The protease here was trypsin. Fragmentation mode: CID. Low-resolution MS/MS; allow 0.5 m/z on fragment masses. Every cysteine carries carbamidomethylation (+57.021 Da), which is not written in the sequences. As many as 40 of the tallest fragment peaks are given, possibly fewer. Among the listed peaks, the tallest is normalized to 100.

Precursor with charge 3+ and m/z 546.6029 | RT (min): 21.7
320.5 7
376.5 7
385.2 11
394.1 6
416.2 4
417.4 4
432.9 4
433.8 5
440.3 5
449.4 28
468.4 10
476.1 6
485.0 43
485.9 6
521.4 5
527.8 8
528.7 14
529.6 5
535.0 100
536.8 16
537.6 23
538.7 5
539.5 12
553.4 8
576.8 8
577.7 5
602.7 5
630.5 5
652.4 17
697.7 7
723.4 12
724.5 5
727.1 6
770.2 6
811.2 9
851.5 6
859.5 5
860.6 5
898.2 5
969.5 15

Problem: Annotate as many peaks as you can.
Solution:
  468.4 y4
  539.5 y5
  652.4 y6
  723.4 y7
  851.5 y8
  727.1 y13 2+
  394.1 b7 2+
  416.2 b4-H2O
  385.2 b7-H2O 2+
  449.4 b8-H2O 2+
  969.5 b9-NH3
  485.0 y13 3+ or b9-H2O 2+
  724.5 y7 M+1

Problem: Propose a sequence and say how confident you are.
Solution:
1. QGTFHSEQAIAYGTK (high)

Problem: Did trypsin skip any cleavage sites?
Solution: Zero.

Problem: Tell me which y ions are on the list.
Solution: y4, y5, y6, y7, y8 and y13.

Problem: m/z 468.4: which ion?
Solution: m/z 468.4 is assigned as y4, that is, the last 4 residues (YGTK), charge 1+.